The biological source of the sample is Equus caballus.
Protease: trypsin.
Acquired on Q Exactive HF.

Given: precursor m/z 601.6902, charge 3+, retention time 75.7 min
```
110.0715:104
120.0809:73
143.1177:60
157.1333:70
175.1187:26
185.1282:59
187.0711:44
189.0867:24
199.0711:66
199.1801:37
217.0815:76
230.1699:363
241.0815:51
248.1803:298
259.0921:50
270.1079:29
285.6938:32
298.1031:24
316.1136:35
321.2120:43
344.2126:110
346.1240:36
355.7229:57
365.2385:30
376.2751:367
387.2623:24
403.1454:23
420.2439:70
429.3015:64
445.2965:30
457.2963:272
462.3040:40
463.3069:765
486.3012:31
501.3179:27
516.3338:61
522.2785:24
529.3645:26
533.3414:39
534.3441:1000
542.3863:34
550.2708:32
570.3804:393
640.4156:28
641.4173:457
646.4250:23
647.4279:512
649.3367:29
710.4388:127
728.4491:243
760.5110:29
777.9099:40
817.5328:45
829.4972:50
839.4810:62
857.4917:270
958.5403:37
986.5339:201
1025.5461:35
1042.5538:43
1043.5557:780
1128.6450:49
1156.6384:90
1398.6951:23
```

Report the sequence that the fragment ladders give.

The precursor at m/z 601.6902, charge 3+, has a neutral mass of 1802.049 Da.

y ladder, starting at 19.018 for water plus a proton, read from the C-terminus:
y1 376.2751: +357.2573 = K(+229.16)
y2 463.3069: +87.0318 = S
y3 534.3441: +71.0372 = A
y4 647.4279: +113.0838 = L/I
y5 760.5110: +113.0831 = L/I
y6 817.5328: +57.0218 = G
Beyond the last y ion, up to the whole peptide (MH+): 985.52 = a stretch of undetermined residues

Series: b; read from: N-terminus; start: a proton (1.007):
b1 344.2126: +343.2053 = N with the terminal +229.16
b2 457.2963: +113.0837 = L/I
b3 570.3804: +113.0841 = L/I
b4 641.4173: +71.0369 = A
b5 728.4491: +87.0318 = S
b6 857.4917: +129.0426 = E
b7 986.5339: +129.0422 = E
b8 1043.5557: +57.0218 = G
b9 1156.6384: +113.0827 = L/I

(+229.16)-NLLASEEGIIASK(+229.16) matches; calculated mass 1802.056 Da. The ladders do not distinguish L from I.

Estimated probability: 0.99
Identified fragments: [(534.3441, "y3+"), (1043.5557, "b8+"), (463.3069, "y2+"), (647.4279, "y4+"), (641.4173, "b4+"), (570.3804, "b3+"), (376.2751, "y1+"), (230.1699, "tag ion"), (457.2963, "b2+"), (857.4917, "b6+"), (728.4491, "b5+"), (986.5339, "b7+"), (710.4388, "b5-H2O+"), (344.2126, "b1+"), (1156.6384, "b9+"), (217.0815, "SE internal"), (157.1333, "LA-CO internal"), (199.0711, "SE-H2O internal"), (429.3015, "a2+"), (839.4810, "b6-H2O+"), (516.3338, "y3-H2O+"), (185.1282, "LA internal"), (241.0815, "EE-H2O internal"), (259.0921, "EE internal"), (829.4972, "a6+"), (1128.6450, "a9+"), (817.5328, "y6+"), (187.0711, "EG internal"), (958.5403, "a7+"), (346.1240, "SEE internal"), (1025.5461, "b8-H2O+"), (316.1136, "EEG internal"), (542.3863, "a3+"), (445.2965, "y2-H2O+"), (760.5110, "y5+"), (189.0867, "SE-CO internal"), (298.1031, "EEG-H2O internal"), (403.1454, "SEEG internal")]